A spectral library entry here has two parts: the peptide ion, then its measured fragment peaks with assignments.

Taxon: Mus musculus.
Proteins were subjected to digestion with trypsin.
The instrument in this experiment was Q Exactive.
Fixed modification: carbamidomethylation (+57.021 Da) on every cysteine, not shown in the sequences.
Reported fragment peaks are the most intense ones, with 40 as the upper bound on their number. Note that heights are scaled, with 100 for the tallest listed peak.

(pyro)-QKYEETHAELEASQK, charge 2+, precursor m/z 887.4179
* 240.135;14 "b2"
* 362.205;21 "y3"
* 371.878;12
* 385.188;11 "b3-H2O"
* 397.466;28
* 397.717;12
* 433.241;26 "y4"
* 436.978;13
* 457.748;18
* 474.911;13
* 498.287;100
* 503.933;11
* 529.620;36
* 529.953;45
* 530.288;11
* 557.814;16
* 562.285;15 "y5"
* 582.302;21
* 582.968;11
* 583.935;12
* 584.271;11
* 591.950;27
* 592.282;20
* 609.826;39
* 675.369;15 "y6"
* 738.343;11
* 739.355;12
* 793.927;17
* 804.413;14 "y7"
* 875.452;28 "y8"
* 878.416;13 "precursor-H2O²⁺"
* 878.913;25 "precursor-NH3²⁺"
* 899.395;15 "b7"
* 970.432;14 "b8"
* 1012.513;29 "y9"
* 1099.471;13 "b9"
* 1113.559;26 "y10"
* 1341.604;21 "b11"
* 1413.641;13
* 1499.674;11 "b13"
Posterior probability: 0.99

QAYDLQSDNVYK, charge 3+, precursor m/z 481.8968
* 130.066;7
* 130.087;13 "y1-NH3"
* 136.076;78 "imm. Y"
* 147.113;19 "y1"
* 172.108;9 "a2"
* 175.119;34
* 182.093;15 "b2-H2O"
* 186.124;10
* 191.199;8
* 195.113;65
* 201.123;17
* 207.113;9
* 212.139;35
* 215.139;9
* 219.116;12
* 257.161;9
* 279.097;9 "internal-YD"
* 280.202;11
* 300.179;32
* 310.176;53 "y2"
* 317.109;11 "internal-SDN"
* 346.139;17 "b3-NH3"
* 363.166;15 "b3"
* 373.256;19
* 415.161;11
* 416.176;12 "internal-SDNV"
* 460.182;64 "b4-H2O"
* 461.166;33 "b4-NH3"
* 478.193;51 "b4"
* 493.262;20
* 502.299;33
* 573.270;14 "b5-H2O"
* 599.351;51
* 605.342;14
* 607.356;14
* 638.314;31 "y5"
* 717.417;27
* 725.345;100 "y6"
* 836.380;33 "y7-NH3"
Posterior probability: 0.99